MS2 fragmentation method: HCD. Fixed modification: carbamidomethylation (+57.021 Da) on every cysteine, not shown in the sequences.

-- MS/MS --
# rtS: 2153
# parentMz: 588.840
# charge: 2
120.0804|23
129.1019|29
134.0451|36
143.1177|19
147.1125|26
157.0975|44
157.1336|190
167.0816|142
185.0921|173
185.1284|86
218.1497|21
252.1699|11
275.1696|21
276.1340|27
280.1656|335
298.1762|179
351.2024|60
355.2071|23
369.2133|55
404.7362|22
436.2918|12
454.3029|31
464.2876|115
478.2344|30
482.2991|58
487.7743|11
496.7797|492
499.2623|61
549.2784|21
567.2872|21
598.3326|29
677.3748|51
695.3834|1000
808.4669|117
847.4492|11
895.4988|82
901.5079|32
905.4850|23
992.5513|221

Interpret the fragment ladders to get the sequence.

Taking the precursor at m/z 588.840 with its charge of 2+, we get a neutral mass of 1175.665 Da.

Reading from the C-terminal end, the y series starts at water plus a proton (19.018):
y1 147.1125: +128.0947 = K
y2 218.1497: +71.0372 = A
y3 355.2071: +137.0574 = H
y5 499.2623: +144.0552 = tentatively G + S, order unknown
y6 598.3326: +99.0703 = V
y7 695.3834: +97.0508 = P
y8 808.4669: +113.0835 = L/I
y9 895.4988: +87.0319 = S
y10 992.5513: +97.0525 = P
Whole peptide (MH+) minus the last y ion: 184.12 = tentatively A + L/I, order unknown

b-ion ladder, read starting at the N-terminus, from a single proton (1.007):
b2 185.1284: +184.1211 = tentatively A + L/I, order unknown
b4 369.2133: +184.0849 = tentatively P + S, order unknown
b5 482.2991: +113.0858 = L/I

Result: <184.1211>PSLPV<144.0552>HAK, incomplete where a mass is shown. Any L could be I.

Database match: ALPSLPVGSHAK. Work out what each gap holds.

Gap 184.1211 -> AL (184.121)
Gap 144.0552 -> GS (144.053)
Calculated mass 1175.666 Da; observed 1175.665 Da.

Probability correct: 99%
Fragment matches: 147.1125 -> y1, 218.1497 -> y2, 355.2071 -> y3, 499.2623 -> y5, 598.3326 -> y6, 695.3834 -> y7, 808.4669 -> y8, 404.7362 -> y8++, 895.4988 -> y9, 992.5513 -> y10, 496.7797 -> y10++, 185.1284 -> b2, 369.2133 -> b4, 482.2991 -> b5, 129.1019 -> y1-H2O, 677.3748 -> y7-H2O, 487.7743 -> y10-H2O++, 351.2024 -> b4-H2O, 464.2876 -> b5-H2O, 157.1336 -> a2, 454.3029 -> a5, 157.0975 -> internal VG, 167.0816 -> internal PS-H2O, 185.0921 -> internal PS, 280.1656 -> internal LPS-H2O, 298.1762 -> internal LPS, 549.2784 -> internal PVGSHA